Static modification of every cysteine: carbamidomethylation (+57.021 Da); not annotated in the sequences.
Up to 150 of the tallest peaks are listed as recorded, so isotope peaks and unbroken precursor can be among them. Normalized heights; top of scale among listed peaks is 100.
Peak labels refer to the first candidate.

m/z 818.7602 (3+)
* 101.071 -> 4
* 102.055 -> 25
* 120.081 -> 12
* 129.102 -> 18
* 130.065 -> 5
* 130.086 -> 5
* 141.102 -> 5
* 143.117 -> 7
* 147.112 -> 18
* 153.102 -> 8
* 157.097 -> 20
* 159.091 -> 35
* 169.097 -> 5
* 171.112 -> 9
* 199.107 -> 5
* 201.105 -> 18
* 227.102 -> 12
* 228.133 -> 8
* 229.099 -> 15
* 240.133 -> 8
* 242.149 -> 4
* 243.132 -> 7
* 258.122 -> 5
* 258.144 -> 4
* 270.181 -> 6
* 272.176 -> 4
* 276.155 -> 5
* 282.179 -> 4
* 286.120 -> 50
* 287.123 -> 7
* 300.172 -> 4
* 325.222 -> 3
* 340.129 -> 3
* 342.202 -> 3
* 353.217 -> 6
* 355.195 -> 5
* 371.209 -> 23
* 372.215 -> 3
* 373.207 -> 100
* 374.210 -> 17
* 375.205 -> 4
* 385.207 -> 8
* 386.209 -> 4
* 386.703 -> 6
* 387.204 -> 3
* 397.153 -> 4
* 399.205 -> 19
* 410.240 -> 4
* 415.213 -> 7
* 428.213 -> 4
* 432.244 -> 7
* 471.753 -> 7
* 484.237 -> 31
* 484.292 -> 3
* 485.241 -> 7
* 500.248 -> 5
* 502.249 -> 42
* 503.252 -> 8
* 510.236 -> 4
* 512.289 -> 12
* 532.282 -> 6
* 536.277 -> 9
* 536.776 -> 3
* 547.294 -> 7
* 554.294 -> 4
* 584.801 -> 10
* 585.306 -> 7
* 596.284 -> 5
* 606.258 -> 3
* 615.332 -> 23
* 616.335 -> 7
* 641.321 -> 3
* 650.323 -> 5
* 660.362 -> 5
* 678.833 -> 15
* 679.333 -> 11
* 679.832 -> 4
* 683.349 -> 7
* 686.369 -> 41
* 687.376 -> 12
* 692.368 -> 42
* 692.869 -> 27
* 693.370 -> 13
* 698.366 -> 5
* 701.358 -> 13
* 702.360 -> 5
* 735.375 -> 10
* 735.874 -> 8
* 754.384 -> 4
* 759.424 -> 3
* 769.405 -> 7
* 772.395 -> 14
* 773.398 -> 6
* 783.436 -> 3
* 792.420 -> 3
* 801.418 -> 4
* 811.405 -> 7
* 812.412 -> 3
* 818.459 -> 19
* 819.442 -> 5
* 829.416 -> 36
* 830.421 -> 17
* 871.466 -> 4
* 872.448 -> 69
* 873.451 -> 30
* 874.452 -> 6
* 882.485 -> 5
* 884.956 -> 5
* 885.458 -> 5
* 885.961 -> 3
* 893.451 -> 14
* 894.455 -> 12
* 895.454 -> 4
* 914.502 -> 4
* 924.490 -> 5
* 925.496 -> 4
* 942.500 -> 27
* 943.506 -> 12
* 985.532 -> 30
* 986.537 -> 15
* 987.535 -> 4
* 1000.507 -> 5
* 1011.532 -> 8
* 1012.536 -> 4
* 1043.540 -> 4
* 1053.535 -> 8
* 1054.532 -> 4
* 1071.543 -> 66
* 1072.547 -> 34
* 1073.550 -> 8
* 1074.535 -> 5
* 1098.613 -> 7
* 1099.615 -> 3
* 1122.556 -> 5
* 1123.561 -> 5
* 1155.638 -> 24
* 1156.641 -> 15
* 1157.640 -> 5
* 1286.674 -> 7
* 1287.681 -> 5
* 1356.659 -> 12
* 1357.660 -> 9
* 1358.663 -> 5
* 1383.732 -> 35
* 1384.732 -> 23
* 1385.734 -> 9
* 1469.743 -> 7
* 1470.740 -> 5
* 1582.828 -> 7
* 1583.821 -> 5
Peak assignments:
y3: 373.207
y7: 872.448
b12: 1071.543
internal PMG: 286.120
y4: 502.249
y12 2+: 692.368
y6: 686.369
b10: 829.416
imm(W): 159.091
y12: 1383.732
b12 isotope: 1072.547
y4-H2O: 484.237
y8: 985.532
y7 isotope: 873.451
y12 2+ isotope: 692.869
b11: 942.500
imm(E): 102.055
y10: 1155.638
y12 isotope: 1384.732
internal LWA: 371.209
y5: 615.332
internal PMGL: 399.205
internal PM-CO: 201.105
y1-H2O: 129.102
y1: 147.112
b10 isotope: 830.421
y3 isotope: 374.210
y10 isotope: 1156.641
internal PM: 229.099
y8 isotope: 986.537
b9: 772.395
b8: 701.358
y12 2+ 2nd isotope: 693.370
imm(F): 120.081
internal PMGLL: 512.289
y6 isotope: 687.376
b15: 1356.659
b11 isotope: 943.506
internal EP: 227.102
y12 2nd isotope: 1385.734
internal LG: 171.112
b15 isotope: 1357.660
b7-H2O: 536.277
y4 isotope: 503.252
b12-H2O: 1053.535
b12 2nd isotope: 1073.550
b3: 240.133
internal LGG: 228.133
b10-H2O: 811.405
internal LE: 243.132
y4-H2O isotope: 485.241
y5 isotope: 616.335
b17: 1582.828
y9: 1098.613
b16: 1469.743
y11: 1286.674
b8-H2O: 683.349
internal LG-CO: 143.117
internal PMG isotope: 287.123
b4: 353.217
y7 2nd isotope: 874.452
b9 isotope: 773.398
internal PMGLLW: 698.366
internal WA: 258.122
b11-H2O: 924.490
internal EP-CO: 199.107
y1-NH3: 130.086
b17 isotope: 1583.821
b2: 169.097
y2: 276.155
internal WALE: 500.248
b8 isotope: 702.360
b16 isotope: 1470.740
a2: 141.102
y11 isotope: 1287.681
b15 2nd isotope: 1358.663
y3-H2O: 355.195
y10 2nd isotope: 1157.640
a11: 914.502
b9-H2O: 754.384
b12-H2O isotope: 1054.532
internal ALG: 242.149
y7-NH3 2+: 428.213
y8 2nd isotope: 987.535
b7: 554.294
y2-H2O: 258.144
a10: 801.418
b5: 410.240
internal PAL: 282.179
b11-H2O isotope: 925.496
b10-H2O isotope: 812.412
internal LLWA: 484.292
a4: 325.222
y9 isotope: 1099.615
internal LWA isotope: 372.215
Interpretation: APALGGSFAGLEPMGLLWALEPEK (confidence 60%); else PAALGGSFAGLEPMGLLWALEPEK (confidence 40%)
Precursor neutral mass: 2453.259 Da

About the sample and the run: organism=Homo sapiens. Recorded for this sample: material: cell line; strain: 59M. Protein digestion was performed with trypsin. Frag. method: HCD.